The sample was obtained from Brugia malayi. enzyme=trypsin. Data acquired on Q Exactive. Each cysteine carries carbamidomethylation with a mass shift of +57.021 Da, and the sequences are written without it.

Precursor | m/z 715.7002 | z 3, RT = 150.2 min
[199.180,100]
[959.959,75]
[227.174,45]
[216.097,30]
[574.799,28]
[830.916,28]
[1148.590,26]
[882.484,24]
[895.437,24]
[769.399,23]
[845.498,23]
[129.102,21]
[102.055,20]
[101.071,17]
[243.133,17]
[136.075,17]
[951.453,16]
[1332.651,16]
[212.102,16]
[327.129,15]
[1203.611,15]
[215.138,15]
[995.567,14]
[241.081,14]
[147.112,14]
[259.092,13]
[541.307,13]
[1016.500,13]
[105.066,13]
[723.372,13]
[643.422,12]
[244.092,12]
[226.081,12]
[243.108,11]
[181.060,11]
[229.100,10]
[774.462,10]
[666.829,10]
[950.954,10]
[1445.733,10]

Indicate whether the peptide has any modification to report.
No.

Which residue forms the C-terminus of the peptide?
K (lysine).

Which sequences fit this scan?
#1 LLEESQLENEDAMNILRK (confident)

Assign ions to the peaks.
147.112 -> y1 | 643.422 -> y5 | 774.462 -> y6 | 845.498 -> y7 | 1203.611 -> y10 | 1332.651 -> y11 | 666.829 -> y11^2 | 1445.733 -> y12 | 723.372 -> y12^2 | 830.916 -> y14^2 | 895.437 -> y15^2 | 959.959 -> y16^2 | 1016.500 -> y17^2 | 227.174 -> b2 | 129.102 -> y1-H2O | 950.954 -> y16-H2O^2 | 951.453 -> y16-NH3^2 | 199.180 -> a2 | 215.138 -> int LE-CO | 216.097 -> int SQ | 226.081 -> int EN-H2O | 241.081 -> int EE-H2O | 243.133 -> int LE | 244.092 -> int EN | 259.092 -> int EE | 101.071 -> immonium Q | 102.055 -> immonium E

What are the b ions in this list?
b2.

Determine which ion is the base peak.
m/z 199.180 is labelled a2, which refers to the first 2 residues (LL), charge 1+, minus CO.